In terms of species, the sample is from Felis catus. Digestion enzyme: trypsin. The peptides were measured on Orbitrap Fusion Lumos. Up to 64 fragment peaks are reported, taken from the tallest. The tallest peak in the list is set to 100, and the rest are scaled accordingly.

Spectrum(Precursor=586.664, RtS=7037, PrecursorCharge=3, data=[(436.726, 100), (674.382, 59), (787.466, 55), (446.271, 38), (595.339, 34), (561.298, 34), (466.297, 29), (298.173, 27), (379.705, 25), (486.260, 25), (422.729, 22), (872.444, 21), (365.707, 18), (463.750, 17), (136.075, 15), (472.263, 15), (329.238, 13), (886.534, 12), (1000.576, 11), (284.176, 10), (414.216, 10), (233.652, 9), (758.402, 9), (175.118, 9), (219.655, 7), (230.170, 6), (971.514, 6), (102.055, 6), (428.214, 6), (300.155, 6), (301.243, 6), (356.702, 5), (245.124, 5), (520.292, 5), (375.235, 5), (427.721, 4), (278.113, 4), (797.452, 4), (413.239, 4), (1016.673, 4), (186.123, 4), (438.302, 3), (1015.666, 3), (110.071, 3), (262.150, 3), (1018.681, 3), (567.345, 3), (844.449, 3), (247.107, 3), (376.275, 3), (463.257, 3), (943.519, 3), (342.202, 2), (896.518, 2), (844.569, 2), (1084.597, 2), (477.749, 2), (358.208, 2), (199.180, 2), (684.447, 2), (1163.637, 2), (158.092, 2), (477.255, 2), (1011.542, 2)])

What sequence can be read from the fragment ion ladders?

The precursor m/z of 586.664 at charge 3+ translates to a neutral mass of 1756.970 Da.

We read the y series from the C-terminus, starting from water plus a proton (19.018):
y1 175.118: +156.100 = R
y2 262.150: +87.032 = S
y3 375.235: +113.085 = L/I
y4 446.271: +71.036 = A
y5 561.298: +115.027 = D
y6 674.382: +113.084 = L/I
y7 787.466: +113.084 = L/I
y8 886.534: +99.068 = V
y9 1000.576: +114.042 = N
y10 1163.637: +163.061 = Y
From the last y ion up to MH+: 594.34 = a gap of unknown composition

b ladder (N-terminus first), start = proton (1.007):
b1 329.238: +328.231 = V with the terminal +229.16
b2 466.297: +137.059 = H
b3 595.339: +129.042 = E
b4 758.402: +163.063 = Y
b5 872.444: +114.042 = N
b6 971.514: +99.070 = V
b7 1084.597: +113.083 = L/I

The match is [TMT6plex]-VHEYNVLLDALSR (calculated mass 1756.967 Da). Caveat: nothing in these steps tells L from I.

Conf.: 99%
Fragment assignments:
- 436.726: b5(2+)
- 674.382: y6
- 787.466: y7
- 446.271: y4
- 595.339: b3
- 561.298: y5
- 466.297: b2
- 298.173: b3(2+)
- 379.705: b4(2+)
- 486.260: b6(2+)
- 872.444: b5
- 136.075: imm Y
- 329.238: b1
- 886.534: y8
- 1000.576: y9
- 233.652: b2(2+)
- 758.402: b4
- 175.118: y1
- 230.170: tag ion
- 971.514: b6
- 102.055: imm E
- 428.214: b5-17(2+)
- 300.155: internal-LDA
- 301.243: a1
- 245.124: y2-17
- 375.235: y3
- 427.721: b5-18(2+)
- 278.113: internal-YN
- 413.239: internal-LLDA
- 438.302: a2
- 110.071: imm H
- 262.150: y2
- 567.345: a3
- 844.449: a5
- 943.519: a6
- 342.202: internal-LLD
- 1084.597: b7
- 477.749: b6-17(2+)
- 358.208: y3-17
- 1163.637: y10
- 158.092: y1-17
- 477.255: b6-18(2+)